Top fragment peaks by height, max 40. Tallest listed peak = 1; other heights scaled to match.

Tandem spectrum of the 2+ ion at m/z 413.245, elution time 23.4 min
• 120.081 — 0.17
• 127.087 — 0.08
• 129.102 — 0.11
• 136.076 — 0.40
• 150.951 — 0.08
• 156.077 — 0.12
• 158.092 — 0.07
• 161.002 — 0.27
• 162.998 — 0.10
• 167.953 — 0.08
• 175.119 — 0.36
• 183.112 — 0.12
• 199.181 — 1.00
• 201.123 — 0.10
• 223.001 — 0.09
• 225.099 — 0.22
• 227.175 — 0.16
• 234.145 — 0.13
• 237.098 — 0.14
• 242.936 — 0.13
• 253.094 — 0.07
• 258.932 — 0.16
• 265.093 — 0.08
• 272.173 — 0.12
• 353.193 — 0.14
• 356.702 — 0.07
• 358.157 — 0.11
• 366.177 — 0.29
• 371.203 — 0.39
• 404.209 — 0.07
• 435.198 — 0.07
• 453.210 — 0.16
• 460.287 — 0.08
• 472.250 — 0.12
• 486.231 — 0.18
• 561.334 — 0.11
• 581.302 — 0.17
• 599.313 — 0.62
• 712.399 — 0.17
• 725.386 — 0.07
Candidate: LILDHSK - 0.98
PTMs: none
Calculated mass: 824.4756 Da
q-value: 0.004
From protein: UDP-glucose 6-dehydrogenase (PTSG_00388, F2TWC2)
Protein positions: 442-448
Neutral mass: 824.475 Da
Order not fixed by the main ion series: S6-K7
Fragment annotation:
129.102  y1-H2O
199.181  a2
225.099  int HS
227.175  b2
234.145  y2
253.094  int DH
353.193  y3-H2O
356.702  y6 2+
366.177  int LDH
371.203  y3
453.210  int LDHS
486.231  y4
581.302  y5-H2O
599.313  y5
712.399  y6

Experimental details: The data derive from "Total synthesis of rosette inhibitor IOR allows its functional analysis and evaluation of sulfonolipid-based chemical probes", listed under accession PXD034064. The protease used was trypsin.